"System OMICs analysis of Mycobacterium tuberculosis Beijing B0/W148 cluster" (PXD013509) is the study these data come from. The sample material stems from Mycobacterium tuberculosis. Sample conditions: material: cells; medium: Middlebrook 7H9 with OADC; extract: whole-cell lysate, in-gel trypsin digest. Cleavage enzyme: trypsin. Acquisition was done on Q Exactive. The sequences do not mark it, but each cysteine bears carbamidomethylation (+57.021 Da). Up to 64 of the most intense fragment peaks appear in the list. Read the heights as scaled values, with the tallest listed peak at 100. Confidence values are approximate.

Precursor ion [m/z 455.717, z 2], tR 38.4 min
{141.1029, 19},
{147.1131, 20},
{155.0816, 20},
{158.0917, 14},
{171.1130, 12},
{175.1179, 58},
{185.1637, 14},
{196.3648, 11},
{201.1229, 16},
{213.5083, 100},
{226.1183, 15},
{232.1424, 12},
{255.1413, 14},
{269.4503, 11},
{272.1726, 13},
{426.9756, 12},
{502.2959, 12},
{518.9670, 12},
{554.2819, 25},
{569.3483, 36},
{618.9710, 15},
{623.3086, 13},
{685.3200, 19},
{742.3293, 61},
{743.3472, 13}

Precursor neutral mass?
909.419 Da, found by subtracting 1.00728 from the m/z and multiplying the difference by 2.

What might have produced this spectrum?
- APGMTMFR	almost certain

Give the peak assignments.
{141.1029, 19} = a2,
{147.1131, 20} = unknown,
{155.0816, 20} = unknown,
{158.0917, 14} = y1-NH3,
{171.1130, 12} = unknown,
{175.1179, 58} = y1,
{185.1637, 14} = unknown,
{196.3648, 11} = unknown,
{201.1229, 16} = unknown,
{213.5083, 100} = unknown,
{226.1183, 15} = b3,
{232.1424, 12} = unknown,
{255.1413, 14} = unknown,
{269.4503, 11} = unknown,
{272.1726, 13} = unknown,
{426.9756, 12} = unknown,
{502.2959, 12} = unknown,
{518.9670, 12} = unknown,
{554.2819, 25} = y4,
{569.3483, 36} = unknown,
{618.9710, 15} = unknown,
{623.3086, 13} = unknown,
{685.3200, 19} = y5,
{742.3293, 61} = y6,
{743.3472, 13} = unknown